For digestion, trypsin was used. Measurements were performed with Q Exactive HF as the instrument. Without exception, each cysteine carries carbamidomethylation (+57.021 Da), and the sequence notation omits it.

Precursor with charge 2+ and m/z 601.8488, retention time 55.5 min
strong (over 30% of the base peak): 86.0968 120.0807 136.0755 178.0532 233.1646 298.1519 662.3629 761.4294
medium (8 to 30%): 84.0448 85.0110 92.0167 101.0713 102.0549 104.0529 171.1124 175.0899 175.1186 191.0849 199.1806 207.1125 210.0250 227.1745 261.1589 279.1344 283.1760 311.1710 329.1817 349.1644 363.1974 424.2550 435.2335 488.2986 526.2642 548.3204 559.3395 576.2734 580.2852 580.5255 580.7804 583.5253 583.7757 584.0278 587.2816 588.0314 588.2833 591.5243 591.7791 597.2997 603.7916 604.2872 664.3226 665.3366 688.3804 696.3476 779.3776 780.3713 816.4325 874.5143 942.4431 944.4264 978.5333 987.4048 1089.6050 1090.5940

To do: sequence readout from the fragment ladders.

Since the precursor at m/z 601.8488 has charge 2+, its neutral mass is 1201.683 Da.

y ions in order from the C-terminus, measured from water plus a proton (19.018):
y2 279.1344: +260.1166 = a mass that would fit L/I + M(+15.99), or P + Y
y3 435.2335: +156.0991 = R
y4 548.3204: +113.0869 = L/I
y5 662.3629: +114.0425 = N
y6 761.4294: +99.0665 = V
y7 874.5143: +113.0849 = L/I
y(n) 1089.6050: +215.0907 = a mass that would fit N + T, or Q + S
Going from the last y ion to the whole peptide (MH+): 113.09 = L/I

b-ion ladder, read starting at the N-terminus, from a single proton (1.007):
b2 171.1124: +170.1051 = a mass that would fit A + V, or G + L/I
b4 329.1817: +158.0693 = a mass that would fit A + S, or G + T

From b 171.1124, y 1089.6050 and the neutral mass: 57.02 = G

Partial sequence: LG{158.0693}LVNLR{260.1166}. Any L could be I.

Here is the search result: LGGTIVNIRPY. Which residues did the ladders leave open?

GT accounts for the 158.0693 gap (calc. 158.069).
PY accounts for the 260.1166 gap (calc. 260.116).
The peptide's calculated mass is 1201.682 Da.

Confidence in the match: high
Peaks accounted for: immonium L/I 86.10; immonium Y 136.08; b2 171.11; y2 279.13; b4-H2O 311.17; b4 329.18; b5-H2O 424.26; y3 435.23; y4 548.32; y5 662.36; y6 761.43; y7 874.51; y10 1089.61